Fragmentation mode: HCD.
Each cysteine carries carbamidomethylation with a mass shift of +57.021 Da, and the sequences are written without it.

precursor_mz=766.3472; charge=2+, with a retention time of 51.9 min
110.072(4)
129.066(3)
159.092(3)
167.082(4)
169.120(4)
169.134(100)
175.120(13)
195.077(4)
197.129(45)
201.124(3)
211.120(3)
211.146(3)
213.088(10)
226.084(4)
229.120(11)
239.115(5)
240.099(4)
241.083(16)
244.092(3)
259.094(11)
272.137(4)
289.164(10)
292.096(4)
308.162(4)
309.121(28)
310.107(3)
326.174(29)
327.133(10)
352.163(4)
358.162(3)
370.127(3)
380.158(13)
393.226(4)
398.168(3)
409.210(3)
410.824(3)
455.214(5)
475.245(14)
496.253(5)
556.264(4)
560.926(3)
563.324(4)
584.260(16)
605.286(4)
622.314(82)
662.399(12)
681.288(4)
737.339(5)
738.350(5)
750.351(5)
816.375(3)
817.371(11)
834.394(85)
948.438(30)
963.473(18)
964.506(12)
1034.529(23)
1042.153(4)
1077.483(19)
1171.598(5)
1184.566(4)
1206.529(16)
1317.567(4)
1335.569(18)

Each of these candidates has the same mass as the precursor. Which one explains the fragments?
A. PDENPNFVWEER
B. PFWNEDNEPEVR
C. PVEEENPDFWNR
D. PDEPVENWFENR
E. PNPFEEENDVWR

Option C: PVEEENPDFWNR. For the b and y ions, the match counts are 2 for A, 1 for B, 14 for C, 3 for D and 1 for E.

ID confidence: very high
Annotated peaks:
159.092 imm(W)
169.134 a2
175.120 y1
197.129 b2
201.124 internal VE-CO
213.088 internal PD
226.084 internal EN-H2O
229.120 internal VE
241.083 internal EE-H2O
244.092 internal EN
259.094 internal EE
272.137 y2-NH3
289.164 y2
308.162 b3-H2O
326.174 b3
327.133 internal NPD
358.162 internal VEE
455.214 b4
475.245 y3
556.264 a5
584.260 b5
605.286 y4-NH3
622.314 y4
737.339 y5
817.371 y6-NH3
834.394 y6
948.438 y7
1077.483 y8
1206.529 y9
1317.567 y10-H2O
1335.569 y10
Further peaks fit a co-eluting peptide: QQSAVPLDGETHAGEDVAVFAR, charge 3, m/z 766.38; its peaks: y3 393.226, y6 662.399, y10 1034.529, y11 1171.598